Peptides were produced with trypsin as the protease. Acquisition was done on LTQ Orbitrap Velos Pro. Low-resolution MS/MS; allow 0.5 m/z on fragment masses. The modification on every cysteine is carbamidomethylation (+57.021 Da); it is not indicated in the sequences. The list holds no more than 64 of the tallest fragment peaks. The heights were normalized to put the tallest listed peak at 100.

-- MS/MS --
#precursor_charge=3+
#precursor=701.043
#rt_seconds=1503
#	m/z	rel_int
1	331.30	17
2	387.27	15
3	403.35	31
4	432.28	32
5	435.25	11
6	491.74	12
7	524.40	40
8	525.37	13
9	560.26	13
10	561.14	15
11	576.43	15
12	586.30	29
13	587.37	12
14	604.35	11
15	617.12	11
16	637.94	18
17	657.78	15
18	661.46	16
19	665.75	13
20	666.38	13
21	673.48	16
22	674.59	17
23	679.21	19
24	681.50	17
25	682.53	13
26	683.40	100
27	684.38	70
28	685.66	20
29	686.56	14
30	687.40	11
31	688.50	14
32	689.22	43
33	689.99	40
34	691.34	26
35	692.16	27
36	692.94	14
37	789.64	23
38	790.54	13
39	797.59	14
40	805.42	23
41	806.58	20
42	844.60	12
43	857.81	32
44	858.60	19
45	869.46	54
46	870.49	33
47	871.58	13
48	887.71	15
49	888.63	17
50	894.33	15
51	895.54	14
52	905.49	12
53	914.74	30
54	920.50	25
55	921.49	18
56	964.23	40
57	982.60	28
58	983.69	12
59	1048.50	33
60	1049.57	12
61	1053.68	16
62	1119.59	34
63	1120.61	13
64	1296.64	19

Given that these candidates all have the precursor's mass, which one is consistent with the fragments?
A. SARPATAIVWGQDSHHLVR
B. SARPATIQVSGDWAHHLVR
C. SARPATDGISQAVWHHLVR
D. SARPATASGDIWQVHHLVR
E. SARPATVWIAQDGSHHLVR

E; SARPATVWIAQDGSHHLVR. b and y ions matched to peaks: 12 for A, 10 for B, 13 for C, 10 for D and 23 for E.

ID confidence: confident
Interpreted peaks: 387.27 y3; 524.40 y4; 661.46 y5; 331.30 y5^2; 805.42 y7; 403.35 y7^2; 920.50 y8; 1048.50 y9; 1119.59 y10; 560.26 y10^2; 617.12 y11^2; 894.33 y16^2; 683.40 b7; 869.46 b8; 435.25 b8^2; 982.60 b9; 491.74 b9^2; 1053.68 b10; 1296.64 b12; 789.64 b15^2; 857.81 b16^2; 914.74 b17^2; 964.23 b18^2; 905.49 b17-18^2; 525.37 y4 M+1; 870.49 b8 M+1; 921.49 y8 M+1; 983.69 b9 M+1; 1049.57 y9 M+1; 1120.61 y10 M+1